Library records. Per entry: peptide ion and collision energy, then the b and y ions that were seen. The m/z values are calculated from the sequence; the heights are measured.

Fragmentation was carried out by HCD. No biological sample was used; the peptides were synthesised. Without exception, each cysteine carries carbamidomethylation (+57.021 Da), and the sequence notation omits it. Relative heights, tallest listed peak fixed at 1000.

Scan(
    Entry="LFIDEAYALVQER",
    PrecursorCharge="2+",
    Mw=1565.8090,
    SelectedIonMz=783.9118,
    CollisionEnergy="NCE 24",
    ms2={
    175.119: (70, "y(1)"),
    261.160: (1000, "b(2)"),
    304.162: (130, "y(2)"),
    374.244: (150, "b(3)"),
    432.220: (520, "y(3)"),
    489.271: (170, "b(4)"),
    531.289: (490, "y(4)"),
    618.313: (150, "b(5)"),
    644.373: (470, "y(5)"),
    653.836: (150, "y(11)++"),
    689.350: (230, "b(6)"),
    715.410: (790, "y(6)"),
    727.370: (40, "y(12)++"),
    852.414: (120, "b(7)"),
    878.473: (840, "y(7)"),
    923.451: (200, "b(8)"),
    949.510: (570, "y(8)"),
    1036.535: (100, "b(9)"),
    1078.553: (250, "y(9)"),
    1135.603: (60, "b(10)"),
    1193.580: (580, "y(10)"),
    1306.664: (420, "y(11)")
}
)

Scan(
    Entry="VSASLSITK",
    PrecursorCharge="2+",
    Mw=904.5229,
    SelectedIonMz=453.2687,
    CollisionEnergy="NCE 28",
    ms2={
    147.113: (80, "y(1)"),
    187.108: (280, "b(2)"),
    248.160: (80, "y(2)"),
    258.145: (10, "b(3)"),
    361.245: (30, "y(3)"),
    403.735: (20, "y(8)++"),
    448.277: (110, "y(4)"),
    561.361: (90, "y(5)"),
    648.393: (300, "y(6)"),
    719.430: (730, "y(7)"),
    806.462: (1000, "y(8)")
}
)

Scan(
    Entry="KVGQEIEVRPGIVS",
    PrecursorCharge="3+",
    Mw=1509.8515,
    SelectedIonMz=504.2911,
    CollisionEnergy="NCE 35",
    ms2={
    106.050: (530, "y(1)"),
    205.118: (120, "y(2)"),
    228.171: (70, "b(2)"),
    285.192: (10, "b(3)"),
    413.251: (20, "b(4)"),
    472.277: (10, "y(5)"),
    520.298: (60, "b(9)++"),
    542.293: (110, "b(5)"),
    597.336: (440, "b(11)++"),
    628.378: (20, "y(6)"),
    653.878: (1000, "b(12)++"),
    655.377: (30, "b(6)"),
    703.412: (270, "b(13)++"),
    727.446: (50, "y(7)"),
    784.420: (40, "b(7)"),
    856.489: (70, "y(8)"),
    883.488: (10, "b(8)"),
    1039.589: (10, "b(9)"),
    1306.748: (10, "b(12)")
}
)

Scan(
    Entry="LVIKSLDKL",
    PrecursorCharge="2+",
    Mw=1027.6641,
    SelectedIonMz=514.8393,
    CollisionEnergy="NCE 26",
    ms2={
    132.102: (340, "y(1)"),
    213.160: (800, "b(2)"),
    260.197: (210, "y(2)"),
    326.244: (70, "b(3)"),
    352.221: (60, "y(6)++"),
    375.224: (70, "y(3)"),
    408.763: (540, "y(7)++"),
    449.292: (150, "b(8)++"),
    458.297: (690, "y(8)++"),
    488.308: (50, "y(4)"),
    541.371: (40, "b(5)"),
    575.340: (280, "y(5)"),
    654.455: (80, "b(6)"),
    703.435: (430, "y(6)"),
    769.482: (330, "b(7)"),
    816.519: (1000, "y(7)"),
    915.587: (160, "y(8)")
}
)

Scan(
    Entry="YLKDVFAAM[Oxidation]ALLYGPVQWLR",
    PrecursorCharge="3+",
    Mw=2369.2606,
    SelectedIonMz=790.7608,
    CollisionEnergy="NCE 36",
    ms2={
    175.119: (380, "y(1)"),
    277.155: (120, "b(2)"),
    288.203: (110, "y(2)"),
    351.208: (10, "y(5)++"),
    399.735: (100, "y(6)++"),
    419.229: (80, "b(7)++"),
    428.245: (50, "y(7)++"),
    454.747: (180, "b(8)++"),
    474.282: (180, "y(3)"),
    520.277: (110, "b(4)"),
    528.265: (140, "b(9)++"),
    563.784: (20, "b(10)++"),
    602.341: (240, "y(4)"),
    619.345: (80, "b(5)"),
    701.409: (120, "y(5)"),
    766.413: (100, "b(6)"),
    767.416: (50, "y(13)++"),
    798.462: (500, "y(6)"),
    835.437: (20, "b(15)++"),
    837.451: (190, "b(7)"),
    855.484: (1000, "y(7)"),
    908.488: (310, "b(8)"),
    1018.547: (830, "y(8)"),
    1055.523: (50, "b(9)"),
    1098.582: (20, "b(19)++"),
    1126.560: (110, "b(10)"),
    1131.631: (320, "y(9)"),
    1239.644: (20, "b(11)"),
    1244.715: (50, "y(10)"),
    1315.752: (40, "y(11)")
}
)

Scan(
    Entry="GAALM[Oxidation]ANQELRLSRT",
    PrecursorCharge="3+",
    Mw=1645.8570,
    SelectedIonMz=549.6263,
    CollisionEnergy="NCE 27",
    ms2={
    120.066: (20, "y(1)"),
    129.066: (90, "b(2)"),
    200.103: (230, "b(3)"),
    313.187: (50, "b(4)"),
    373.238: (40, "y(6)++"),
    437.759: (20, "y(7)++"),
    460.222: (40, "b(5)"),
    501.788: (30, "y(8)++"),
    531.260: (10, "b(6)"),
    558.810: (170, "y(9)++"),
    594.328: (620, "y(10)++"),
    667.846: (1000, "y(11)++"),
    724.388: (280, "y(12)++"),
    759.906: (170, "y(13)++")
}
)

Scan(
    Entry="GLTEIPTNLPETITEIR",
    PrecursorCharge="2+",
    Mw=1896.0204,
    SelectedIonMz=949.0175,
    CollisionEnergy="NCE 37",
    ms2={
    171.113: (250, "b(2)"),
    175.119: (140, "y(1)"),
    272.160: (270, "b(3)"),
    288.203: (240, "y(2)"),
    401.203: (210, "b(4)"),
    417.246: (30, "y(3)"),
    479.764: (10, "y(8)++"),
    514.287: (30, "b(5)"),
    518.293: (70, "y(4)"),
    631.377: (40, "y(5)"),
    732.425: (150, "y(6)"),
    861.468: (30, "y(7)"),
    958.520: (640, "y(8)"),
    1071.604: (110, "y(9)"),
    1185.647: (80, "y(10)"),
    1286.695: (60, "y(11)"),
    1383.748: (1000, "y(12)"),
    1496.832: (40, "y(13)")
}
)

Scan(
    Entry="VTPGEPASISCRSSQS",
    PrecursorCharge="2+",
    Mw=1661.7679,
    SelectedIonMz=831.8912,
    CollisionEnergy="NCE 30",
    ms2={
    201.123: (50, "b(2)"),
    234.108: (10, "y(2)"),
    484.240: (30, "b(5)"),
    564.274: (10, "y(5)"),
    590.275: (190, "y(11)++"),
    652.330: (20, "b(7)"),
    724.304: (30, "y(6)"),
    731.833: (1000, "y(14)++"),
    782.357: (50, "y(15)++"),
    811.336: (150, "y(7)"),
    924.420: (60, "y(8)"),
    1011.452: (90, "y(9)"),
    1082.490: (40, "y(10)"),
    1179.542: (540, "y(11)"),
    1308.585: (20, "y(12)"),
    1365.606: (50, "y(13)"),
    1462.659: (80, "y(14)")
}
)

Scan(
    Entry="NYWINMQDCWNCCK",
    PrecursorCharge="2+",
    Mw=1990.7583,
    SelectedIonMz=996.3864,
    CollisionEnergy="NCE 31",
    ms2={
    147.113: (20, "y(1)"),
    278.114: (430, "b(2)"),
    307.143: (160, "y(2)"),
    464.193: (1000, "b(3)"),
    467.174: (290, "y(3)"),
    577.277: (90, "b(4)"),
    581.217: (390, "y(4)"),
    767.296: (180, "y(5)"),
    822.360: (30, "b(6)"),
    927.327: (330, "y(6)"),
    1042.354: (330, "y(7)"),
    1170.412: (210, "y(8)"),
    1301.453: (220, "y(9)"),
    1415.496: (530, "y(10)"),
    1528.580: (180, "y(11)")
}
)

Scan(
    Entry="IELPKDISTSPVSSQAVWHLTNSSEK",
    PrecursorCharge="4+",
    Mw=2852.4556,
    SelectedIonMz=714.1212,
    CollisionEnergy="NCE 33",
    ms2={
    147.113: (180, "y(1)"),
    243.134: (1000, "b(2)"),
    276.155: (30, "y(2)"),
    356.218: (150, "b(3)"),
    363.187: (80, "y(3)"),
    450.219: (60, "y(4)"),
    458.230: (100, "y(8)++"),
    551.270: (110, "y(9)++"),
    558.281: (30, "y(15)+++"),
    564.262: (100, "y(5)"),
    590.632: (180, "y(16)+++"),
    600.804: (40, "y(10)++"),
    636.323: (120, "y(11)++"),
    665.310: (300, "y(6)"),
    684.374: (30, "b(13)++"),
    696.393: (140, "b(6)"),
    700.352: (60, "y(12)++"),
    730.392: (120, "b(20)+++"),
    743.868: (140, "y(13)++"),
    778.394: (450, "y(7)"),
    787.384: (720, "y(14)++"),
    809.477: (100, "b(7)"),
    833.422: (100, "y(23)+++"),
    836.918: (190, "y(15)++"),
    885.444: (450, "y(16)++"),
    896.509: (90, "b(8)"),
    915.453: (450, "y(8)"),
    928.961: (70, "y(17)++"),
    997.556: (40, "b(9)"),
    1023.000: (30, "y(19)++"),
    1084.589: (130, "b(10)"),
    1101.532: (460, "y(9)"),
    1145.608: (30, "b(21)++"),
    1200.601: (180, "y(10)"),
    1202.629: (40, "b(22)++"),
    1271.638: (110, "y(11)"),
    1573.760: (40, "y(14)")
}
)

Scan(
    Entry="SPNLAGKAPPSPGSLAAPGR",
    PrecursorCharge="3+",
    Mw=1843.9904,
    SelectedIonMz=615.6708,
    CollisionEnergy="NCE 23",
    ms2={
    185.092: (110, "b(2)"),
    299.135: (110, "b(3)"),
    329.193: (134, "y(3)"),
    400.230: (195, "y(4)"),
    412.219: (329, "b(4)"),
    413.233: (963, "y(9)++"),
    418.735: (110, "b(9)++"),
    467.261: (49, "b(10)++"),
    471.267: (415, "y(5)"),
    483.256: (207, "b(5)"),
    505.275: (37, "y(11)++"),
    510.777: (232, "b(11)++"),
    540.278: (12, "b(6)"),
    553.801: (524, "y(12)++"),
    559.304: (49, "b(12)++"),
    584.352: (110, "y(6)"),
    587.814: (61, "b(13)++"),
    589.320: (73, "y(13)++"),
    631.330: (122, "b(14)++"),
    653.367: (37, "y(14)++"),
    668.373: (61, "b(7)"),
    671.383: (85, "y(7)"),
    681.878: (561, "y(15)++"),
    687.872: (146, "b(15)++"),
    717.397: (1000, "y(16)++"),
    723.391: (134, "b(16)++"),
    728.405: (146, "y(8)"),
    739.410: (232, "b(8)"),
    758.910: (49, "b(17)++"),
    773.939: (183, "y(17)++"),
    825.458: (293, "y(9)"),
    830.960: (195, "y(18)++"),
    836.462: (49, "b(9)"),
    912.490: (73, "y(10)"),
    1009.543: (73, "y(11)"),
    1020.547: (317, "b(11)"),
    1106.595: (61, "y(12)"),
    1177.632: (12, "y(13)")
}
)

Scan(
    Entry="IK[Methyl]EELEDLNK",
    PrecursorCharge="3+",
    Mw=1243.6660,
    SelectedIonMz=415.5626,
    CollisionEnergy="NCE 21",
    ms2={
    147.113: (50, "y(1)"),
    245.137: (60, "y(4)++"),
    256.202: (50, "b(2)"),
    257.647: (110, "b(4)++"),
    261.156: (180, "y(2)"),
    309.658: (50, "y(5)++"),
    314.189: (150, "b(5)++"),
    366.200: (60, "y(6)++"),
    374.240: (230, "y(3)"),
    378.711: (180, "b(6)++"),
    385.245: (30, "b(3)"),
    436.224: (80, "b(7)++"),
    489.267: (1000, "y(4)"),
    514.287: (980, "b(4)"),
    549.787: (330, "b(9)++"),
    566.298: (380, "y(9)++"),
    618.309: (700, "y(5)"),
    627.371: (500, "b(5)"),
    731.393: (30, "y(6)"),
    756.414: (50, "b(6)"),
    871.441: (50, "b(7)")
}
)

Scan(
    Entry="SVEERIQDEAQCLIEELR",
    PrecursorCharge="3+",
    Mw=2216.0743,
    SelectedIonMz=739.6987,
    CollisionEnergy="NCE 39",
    ms2={
    175.119: (820, "y(1)"),
    187.108: (290, "b(2)"),
    288.203: (340, "y(2)"),
    417.246: (340, "y(3)"),
    546.288: (770, "y(4)"),
    601.294: (170, "b(5)"),
    659.372: (1000, "y(5)"),
    842.437: (280, "b(7)"),
    886.952: (80, "y(14)++"),
    932.487: (770, "y(7)"),
    957.464: (720, "b(8)"),
    1015.994: (180, "y(16)++"),
    1060.546: (210, "y(8)"),
    1086.506: (530, "b(9)"),
    1131.583: (120, "y(9)"),
    1157.543: (240, "b(10)"),
    1260.625: (100, "y(10)"),
    1285.602: (170, "b(11)")
}
)

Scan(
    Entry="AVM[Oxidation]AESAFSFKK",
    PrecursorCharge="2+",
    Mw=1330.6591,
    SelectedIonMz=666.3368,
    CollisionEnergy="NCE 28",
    ms2={
    147.113: (110, "y(1)"),
    171.113: (260, "b(2)"),
    275.208: (100, "y(2)"),
    318.148: (380, "b(3)"),
    389.185: (100, "b(4)"),
    422.276: (60, "y(3)"),
    507.766: (20, "y(9)++"),
    509.308: (140, "y(4)"),
    518.228: (70, "b(5)"),
    581.284: (1000, "y(10)++"),
    605.260: (30, "b(6)"),
    630.818: (200, "y(11)++"),
    656.377: (130, "y(5)"),
    676.297: (40, "b(7)"),
    727.414: (150, "y(6)"),
    814.446: (520, "y(7)"),
    823.365: (20, "b(8)"),
    943.488: (440, "y(8)"),
    1014.525: (810, "y(9)"),
    1161.561: (390, "y(10)")
}
)